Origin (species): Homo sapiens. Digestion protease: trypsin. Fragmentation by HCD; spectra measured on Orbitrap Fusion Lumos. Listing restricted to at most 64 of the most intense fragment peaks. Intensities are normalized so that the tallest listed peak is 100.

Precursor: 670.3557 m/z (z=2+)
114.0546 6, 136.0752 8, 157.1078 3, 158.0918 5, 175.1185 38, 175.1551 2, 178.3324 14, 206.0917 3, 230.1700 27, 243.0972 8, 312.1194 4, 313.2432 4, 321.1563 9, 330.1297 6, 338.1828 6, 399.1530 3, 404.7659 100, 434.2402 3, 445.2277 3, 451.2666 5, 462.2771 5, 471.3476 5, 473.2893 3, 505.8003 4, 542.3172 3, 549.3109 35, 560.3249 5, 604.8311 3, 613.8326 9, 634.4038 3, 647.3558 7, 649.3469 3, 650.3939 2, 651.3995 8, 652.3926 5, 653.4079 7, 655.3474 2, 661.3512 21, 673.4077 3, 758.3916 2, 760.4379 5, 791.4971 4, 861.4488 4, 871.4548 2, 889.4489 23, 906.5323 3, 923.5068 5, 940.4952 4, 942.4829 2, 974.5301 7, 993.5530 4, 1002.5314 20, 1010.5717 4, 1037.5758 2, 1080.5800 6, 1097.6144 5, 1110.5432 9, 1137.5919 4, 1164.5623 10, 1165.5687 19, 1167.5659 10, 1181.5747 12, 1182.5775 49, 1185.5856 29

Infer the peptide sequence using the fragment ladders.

The precursor appears at m/z 670.3557 with charge 2+; its neutral mass is 1338.697 Da.

The y ions, taken from the C-terminus, build up from water plus a proton (19.018):
y1 175.1185: +156.1007 = R
y2 338.1828: +163.0643 = Y
y3 451.2666: +113.0838 = L/I
y? 1097.6144: +646.3478 = an open gap
The whole peptide (MH+) lies 242.09 above the last y ion, matching perhaps N + Q (order unknown)

The b series is read from the N-terminus and starts from a proton (1.007):
b1 114.0546: +113.0473 = A with the terminal +42.01
b2 243.0972: +129.0426 = E
b3 330.1297: +87.0325 = S
b? 889.4489: +559.3192 = an open gap
b? 1002.5314: +113.0825 = L/I
Taking water and the last b ion from MH+ leaves 319.16 = perhaps R + Y (order unknown)

What the steps support is (+42.01)-AES<559.3192>LYR; they leave the rest open. L = Leu or Ile.

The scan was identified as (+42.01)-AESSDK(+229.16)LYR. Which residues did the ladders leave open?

- SDK(+229.16): calculated 559.317, observed 559.3192
The whole peptide comes to 1338.698 Da, against 1338.697 measured.

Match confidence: 0.99
Ions assigned: 114.0546 [b(1)]; 136.0752 [imm(Y)]; 157.1078 [y(1)-18]; 158.0918 [y(1)-17]; 175.1185 [y(1)]; 230.1700 [intact tag]; 243.0972 [b(2)]; 312.1194 [b(3)-18]; 321.1563 [y(2)-17]; 330.1297 [b(3)]; 338.1828 [y(2)]; 399.1530 [b(4)-18]; 404.7659 [y(4)(2+)]; 434.2402 [y(3)-17]; 445.2277 [b(6)(2+)]; 451.2666 [y(3)]; 462.2771 [y(5)(2+)]; 471.3476 [K(+229.16)L internal]; 473.2893 [DK(+229.16) internal]; 505.8003 [y(6)(2+)]; 542.3172 [SDK(+229.16)-18 internal]; 549.3109 [y(7)(2+)]; 560.3249 [SDK(+229.16) internal]; 604.8311 [y(8)-18(2+)]; 613.8326 [y(8)(2+)]; 647.3558 [SSDK(+229.16) internal]; 661.3512 [prec-18(2+)]; 673.4077 [SDK(+229.16)L internal]; 791.4971 [y(4)-17]; 861.4488 [a(6)]; 889.4489 [b(6)]; 906.5323 [y(5)-17]; 974.5301 [a(7)]; 993.5530 [y(6)-17]; 1002.5314 [b(7)]; 1080.5800 [y(7)-17]; 1097.6144 [y(7)]